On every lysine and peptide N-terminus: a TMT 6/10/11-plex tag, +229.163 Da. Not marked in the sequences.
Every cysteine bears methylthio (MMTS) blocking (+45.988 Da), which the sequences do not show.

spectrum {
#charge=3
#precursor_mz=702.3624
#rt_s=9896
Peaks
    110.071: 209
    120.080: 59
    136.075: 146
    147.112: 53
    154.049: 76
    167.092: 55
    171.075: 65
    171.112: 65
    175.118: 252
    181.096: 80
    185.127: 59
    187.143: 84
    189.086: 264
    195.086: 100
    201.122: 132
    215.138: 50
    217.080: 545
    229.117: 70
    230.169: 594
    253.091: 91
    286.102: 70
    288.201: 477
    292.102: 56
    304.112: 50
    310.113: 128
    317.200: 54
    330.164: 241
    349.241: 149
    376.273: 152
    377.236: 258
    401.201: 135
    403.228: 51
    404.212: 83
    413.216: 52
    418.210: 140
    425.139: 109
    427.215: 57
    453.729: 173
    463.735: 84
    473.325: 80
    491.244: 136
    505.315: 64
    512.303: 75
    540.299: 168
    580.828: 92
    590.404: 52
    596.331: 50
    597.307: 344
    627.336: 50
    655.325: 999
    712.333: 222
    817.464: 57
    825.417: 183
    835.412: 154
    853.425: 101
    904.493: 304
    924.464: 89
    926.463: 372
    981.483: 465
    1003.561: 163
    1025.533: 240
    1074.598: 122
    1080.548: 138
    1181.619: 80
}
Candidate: FYDPTAGVVTLDGHDLR [99%]
Mods: only the fixed ones
Calculated mass: 2104.0792 Da
Explained intensity: 68%
Cleavages seen: 14 of 16
From protein: Mitochondrial potassium channel ATP-binding subunit (Abcb8, Q5RKI8)
Residues the ladder does not order: P4-T5, G13-H14
Peak identities: b3 655.325, intact tag 230.169, y2 288.201, b7 981.483, y8 926.463, y5 597.307, b1 377.236, y1 175.118, internal TLD 330.164, y9 1025.533, y6 712.333, imm(H) 110.071, y7 825.417, b2 540.299, b5-H2O 835.412, a1 349.241, imm(Y) 136.075, b8 1080.548, internal VT 201.122, internal DGH 310.113, internal DGHD 425.139, b5 853.425, internal GH 195.086, internal HD 253.091, b6 924.464, y8^2 463.735, internal TL-CO 187.143, y11 1181.619, a2 512.303, internal LD 229.117, imm(F) 120.080, internal GH-CO 167.092, y7^2 413.216, y3 403.228, internal TL 215.138, a3 627.336

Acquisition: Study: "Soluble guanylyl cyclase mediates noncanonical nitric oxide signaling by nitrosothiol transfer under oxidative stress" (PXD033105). Species in the dataset: Mus musculus and Rattus norvegicus. Proteins were subjected to digestion with trypsin. The instrument was Q Exactive HF.